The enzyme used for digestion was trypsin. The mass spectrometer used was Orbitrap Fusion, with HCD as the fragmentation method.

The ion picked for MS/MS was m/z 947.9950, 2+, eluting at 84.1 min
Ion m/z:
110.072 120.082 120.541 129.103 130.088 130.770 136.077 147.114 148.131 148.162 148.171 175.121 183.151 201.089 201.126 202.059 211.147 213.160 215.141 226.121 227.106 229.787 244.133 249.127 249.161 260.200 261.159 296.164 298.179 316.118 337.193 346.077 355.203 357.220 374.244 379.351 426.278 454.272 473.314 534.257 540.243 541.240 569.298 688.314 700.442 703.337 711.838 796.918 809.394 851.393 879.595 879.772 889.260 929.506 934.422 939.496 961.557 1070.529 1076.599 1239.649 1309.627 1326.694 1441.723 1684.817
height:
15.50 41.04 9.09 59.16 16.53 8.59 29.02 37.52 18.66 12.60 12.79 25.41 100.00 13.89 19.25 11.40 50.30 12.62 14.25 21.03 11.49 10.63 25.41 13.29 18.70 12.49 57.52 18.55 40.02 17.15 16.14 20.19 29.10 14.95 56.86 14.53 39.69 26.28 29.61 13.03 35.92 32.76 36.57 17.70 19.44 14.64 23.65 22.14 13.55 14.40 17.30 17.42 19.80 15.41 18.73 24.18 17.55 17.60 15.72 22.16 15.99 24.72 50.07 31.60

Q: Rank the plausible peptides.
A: PLSGVDSYDNFNLVLNK (confidence 0.99)

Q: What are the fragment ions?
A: 147.11 -> y1, 261.16 -> y2, 374.24 -> y3, 473.31 -> y4, 700.44 -> y6, 961.56 -> y8, 1239.65 -> y10, 1326.69 -> y11, 1441.72 -> y12, 211.15 -> b2, 298.18 -> b3, 355.20 -> b4, 454.27 -> b5, 569.30 -> b6, 934.42 -> b9, 129.10 -> y1-18, 130.09 -> y1-17, 244.13 -> y2-17, 357.22 -> y3-17, 337.19 -> b4-18, 183.15 -> a2, 426.28 -> a5, 201.13 -> int. LS, 213.16 -> int. LV, 120.08 -> immonium F, 136.08 -> immonium Y

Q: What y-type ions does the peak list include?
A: y1, y2, y3, y4, y6, y8, y10, y11 and y12.

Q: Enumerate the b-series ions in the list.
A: b2, b3, b4, b5, b6 and b9.

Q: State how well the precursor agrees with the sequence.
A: Using the theoretical m/z of 947.9809, one obtains an error of +14.9 ppm.

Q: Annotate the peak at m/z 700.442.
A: The ion observed at m/z 700.442 is y6. It represents the last 6 residues (NLVLNK), charge 1+.